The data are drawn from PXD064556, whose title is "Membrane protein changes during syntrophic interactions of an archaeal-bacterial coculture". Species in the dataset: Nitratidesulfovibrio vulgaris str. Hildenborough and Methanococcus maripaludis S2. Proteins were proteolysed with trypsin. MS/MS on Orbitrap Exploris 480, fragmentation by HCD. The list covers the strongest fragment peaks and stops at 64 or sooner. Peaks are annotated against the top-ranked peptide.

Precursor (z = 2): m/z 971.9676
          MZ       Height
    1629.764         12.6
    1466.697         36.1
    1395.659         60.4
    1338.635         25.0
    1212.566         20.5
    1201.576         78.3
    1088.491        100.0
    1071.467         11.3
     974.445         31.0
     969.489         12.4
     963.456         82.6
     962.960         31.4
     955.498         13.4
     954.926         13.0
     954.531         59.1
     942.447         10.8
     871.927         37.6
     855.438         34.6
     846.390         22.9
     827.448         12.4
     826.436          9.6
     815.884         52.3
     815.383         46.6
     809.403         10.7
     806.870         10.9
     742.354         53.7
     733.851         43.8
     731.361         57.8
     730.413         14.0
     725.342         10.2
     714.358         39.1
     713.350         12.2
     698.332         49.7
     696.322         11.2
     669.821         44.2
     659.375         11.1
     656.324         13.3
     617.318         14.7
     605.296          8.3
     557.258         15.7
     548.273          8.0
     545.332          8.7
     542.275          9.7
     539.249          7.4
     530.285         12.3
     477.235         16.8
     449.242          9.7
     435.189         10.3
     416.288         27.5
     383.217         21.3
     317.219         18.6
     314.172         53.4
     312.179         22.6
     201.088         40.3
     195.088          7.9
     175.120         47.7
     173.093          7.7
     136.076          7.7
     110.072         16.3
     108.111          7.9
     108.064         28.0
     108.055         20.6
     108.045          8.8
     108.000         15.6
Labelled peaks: 110.072 is imm(H); 136.076 is imm(Y); 173.093 is a2; 175.120 is y1; 195.088 is int(GH); 201.088 is b2; 312.179 is y2; 314.172 is b3; 383.217 is y3; 449.242 is a4; 477.235 is b4; 530.285 is y4; 548.273 is b5; 605.296 is b6; 617.318 is y5; 669.821 is y11^2; 698.332 is y12^2; 713.350 is y6-H2O; 714.358 is a7; 725.342 is y13-NH3^2; 731.361 is y6; 733.851 is y13^2; 742.354 is b7; 806.870 is y14-NH3^2; 815.383 is y14^2; 815.884 is y14^2+i; 827.448 is a8; 846.390 is y7; 855.438 is b8; 871.927 is y15^2; 962.960 is p-H2O^2; 963.456 is p-NH3^2; 969.489 is b9; 974.445 is y8; 1071.467 is y9-NH3; 1088.491 is y9; 1201.576 is y10; 1212.566 is b11; 1338.635 is y11; 1395.659 is y12; 1466.697 is y13; 1629.764 is y14
Sequence: AEIYAGHLNQDNSFAHR, 99%
Monoisotopic mass: 1941.9082 Da; Mass error: +6.4 ppm; Matched intensity: 79%; Bonds covered: 15 of 16; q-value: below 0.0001; Protein match: glycogen phosphorylase (DVU_2349, Q729K1); Residues: 782-798